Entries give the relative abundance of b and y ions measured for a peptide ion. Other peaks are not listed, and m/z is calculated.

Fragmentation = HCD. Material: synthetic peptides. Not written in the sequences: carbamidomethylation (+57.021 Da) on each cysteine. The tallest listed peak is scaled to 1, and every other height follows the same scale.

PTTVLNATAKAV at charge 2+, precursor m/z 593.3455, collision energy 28
'118.0863': 0.12 y1; '189.1234': 0.20 y2; '199.1077': 0.68 b2; '300.1554': 0.26 b3; '317.2183': 0.18 y3; '489.3031': 0.17 y5; '512.3079': 0.17 b5; '534.8060': 0.61 b11^2; '674.3832': 0.27 y7; '787.4672': 0.62 y8;
'869.4727': 0.17 b9; '886.5356': 0.29 y9; '987.5833': 1.00 y10; '1088.6310': 0.17 y11

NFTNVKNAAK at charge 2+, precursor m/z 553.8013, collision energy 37
'147.1128': 1.00 y1; '218.1499': 0.22 y2; '262.1186': 0.30 b2; '289.1870': 0.13 y3; '363.1663': 0.25 b3; '372.7218': 0.10 y7^2; '403.2299': 0.41 y4; '423.2456': 0.28 y8^2; '496.7798': 0.22 y9^2; '531.3250': 0.48 y5;
'576.2776': 0.08 b5; '630.3933': 0.25 y6; '744.4363': 0.43 y7; '845.4839': 0.69 y8; '889.4526': 0.10 b8

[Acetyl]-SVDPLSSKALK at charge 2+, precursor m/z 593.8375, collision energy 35
'147.1128': 0.15 y1; '229.1183': 0.17 b2; '260.1969': 0.06 y2; '331.2340': 0.10 y3; '344.1452': 0.13 b3; '373.7422': 0.03 y7^2; '422.2686': 1.00 y8^2; '441.1980': 0.09 b4; '459.3289': 0.05 y4; '479.7820': 0.18 y9^2;
'529.3162': 0.03 y10^2; '546.3610': 0.13 y5; '554.2820': 0.02 b5; '633.3930': 0.59 y6; '746.4771': 0.28 y7; '843.5298': 0.95 y8; '927.4782': 0.03 b9; '958.5568': 0.25 y9; '1040.5623': 0.01 b10; '1057.6252': 0.01 y10

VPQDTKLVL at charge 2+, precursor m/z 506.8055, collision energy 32
'132.1019': 0.08 y1; '197.1284': 0.07 b2; '231.1703': 0.13 y2; '325.1870': 0.01 b3; '335.1819': 0.04 b6^2; '391.7240': 0.33 b7^2; '408.7449': 0.01 y7^2; '441.2582': 0.04 b8^2; '457.2713': 1.00 y8^2; '472.3493': 0.02 y4;
'541.2617': 0.01 b5; '573.3970': 0.04 y5; '669.3566': 0.10 b6; '688.4240': 0.10 y6; '782.4407': 0.17 b7; '816.4825': 0.09 y7; '881.5091': 0.02 b8; '913.5353': 0.05 y8

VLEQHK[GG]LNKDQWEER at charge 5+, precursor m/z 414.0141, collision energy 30
'175.1190': 0.58 y1; '213.1598': 0.16 b2; '304.1616': 1.00 y2; '433.2041': 0.83 y3; '495.7356': 0.12 y7^2; '532.9341': 0.11 y11^3; '545.2864': 0.21 b12^3; '552.7571': 0.15 y8^2; '609.2991': 0.25 y9^2; '618.6345': 0.14 y13^3;
'619.2834': 0.38 y4; '747.3420': 0.31 y5; '798.8975': 0.10 y11^2; '862.3690': 0.32 y6

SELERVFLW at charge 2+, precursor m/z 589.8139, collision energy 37
'205.0972': 1.00 y1; '217.0819': 0.60 b2; '308.1585': 0.06 b5^2; '318.1812': 0.30 y2; '330.1660': 0.07 b3; '357.6927': 0.02 b6^2; '459.2086': 0.04 b4; '465.2496': 0.01 y3; '615.3097': 0.54 b5; '714.3781': 0.40 b6;
'720.4191': 0.15 y5; '849.4617': 0.34 y6; '861.4465': 0.79 b7; '962.5458': 0.78 y7; '974.5306': 0.43 b8; '1091.5884': 0.02 y8

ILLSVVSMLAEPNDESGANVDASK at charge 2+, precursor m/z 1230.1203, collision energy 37
'147.1128': 0.13 y1; '227.1754': 1.00 b2; '234.1448': 0.24 y2; '305.1819': 0.28 y3; '340.2595': 0.27 b3; '420.2089': 0.45 y4; '427.2915': 0.15 b4; '519.2773': 0.23 y5; '633.3203': 0.45 y6; '704.3574': 0.20 y7;
'761.3788': 0.34 y8; '848.4108': 0.37 y9; '977.4534': 0.27 y10; '1092.4803': 0.10 y11; '1206.5233': 0.07 y12; '1303.5760': 0.90 y13; '1432.6187': 0.10 y14; '1503.6558': 0.16 y15

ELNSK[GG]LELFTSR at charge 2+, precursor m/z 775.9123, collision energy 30
'175.1190': 0.08 y1; '243.1339': 0.12 b2; '262.1510': 0.16 y2; '357.1768': 0.11 b3; '363.1987': 0.36 y3; '444.2089': 0.11 b4; '510.2671': 0.49 y4; '554.3115': 0.11 y8^2; '597.8275': 0.17 y9^2; '623.3511': 0.48 y5;
'654.8489': 0.21 y10^2; '686.3468': 0.07 b5; '711.3910': 0.05 y11^2; '752.3937': 0.79 y6; '799.4308': 0.06 b6; '865.4778': 1.00 y7; '928.4734': 0.03 b7; '1041.5575': 0.03 b8; '1107.6157': 0.21 y8; '1188.6259': 0.02 b9;
'1194.6477': 0.27 y9; '1308.6907': 0.15 y10

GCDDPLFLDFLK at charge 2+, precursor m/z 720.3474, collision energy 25
'147.1128': 0.12 y1; '218.0594': 0.76 b2; '260.1969': 0.08 y2; '333.0863': 0.28 b3; '407.2653': 0.12 y3; '448.1133': 0.56 b4; '496.7944': 0.14 y8^2; '522.2922': 0.28 y4; '545.1660': 0.04 b5; '554.3079': 0.02 y9^2;
'635.3763': 0.30 y5; '658.2501': 0.16 b6; '691.8367': 0.08 y11^2; '782.4447': 0.31 y6; '805.3185': 0.16 b7; '895.5287': 0.10 y7; '918.4026': 0.11 b8; '992.5815': 1.00 y8; '1033.4296': 0.03 b9; '1107.6085': 0.28 y9;
'1180.4979': 0.02 b10; '1222.6354': 0.59 y10; '1293.5820': 0.03 b11

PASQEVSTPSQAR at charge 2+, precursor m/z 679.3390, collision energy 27
'169.0972': 0.19 b2; '175.1190': 0.05 y1; '246.1561': 0.05 y2; '256.1292': 0.15 b3; '374.2146': 0.01 y3; '384.1878': 0.18 b4; '461.2467': 0.03 y4; '513.2303': 0.38 b5; '551.7780': 0.02 y10^2; '558.2994': 0.69 y5;
'595.2940': 0.09 y11^2; '612.2988': 0.36 b6; '659.3471': 0.28 y6; '699.3308': 0.10 b7; '746.3792': 1.00 y7; '800.3785': 0.10 b8; '845.4476': 0.60 y8; '974.4902': 0.40 y9; '1102.5487': 0.12 y10; '1189.5808': 0.32 y11;
'1260.6179': 0.08 y12

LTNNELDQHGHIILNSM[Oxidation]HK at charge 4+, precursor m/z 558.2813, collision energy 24
'215.1390': 0.24 b2; '477.5822': 0.04 y12^3; '553.6192': 0.12 y14^3; '596.6334': 0.04 y15^3; '630.2918': 0.12 b11^2; '632.2820': 0.08 y5; '634.6478': 0.20 y16^3; '672.6620': 1.00 y17^3; '685.3515': 0.04 b6; '686.8339': 0.12 b12^2;
'695.3375': 0.08 b18^3; '706.3446': 0.68 y18^3; '743.3759': 0.04 b13^2; '745.3661': 0.12 y6; '773.3832': 0.08 y13^2; '829.9252': 0.08 y14^2

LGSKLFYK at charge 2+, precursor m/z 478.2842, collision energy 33
'147.1128': 0.60 y1; '171.1128': 0.26 b2; '258.1448': 0.04 b3; '310.1761': 0.29 y2; '349.7154': 0.05 y5^2; '386.2398': 0.20 b4; '393.2314': 0.15 y6^2; '421.7422': 0.45 y7^2; '457.2445': 0.37 y3; '499.3239': 0.12 b5;
'570.3286': 0.37 y4; '646.3923': 0.16 b6; '698.4236': 0.16 y5; '785.4556': 0.30 y6; '809.4556': 0.13 b7; '842.4771': 1.00 y7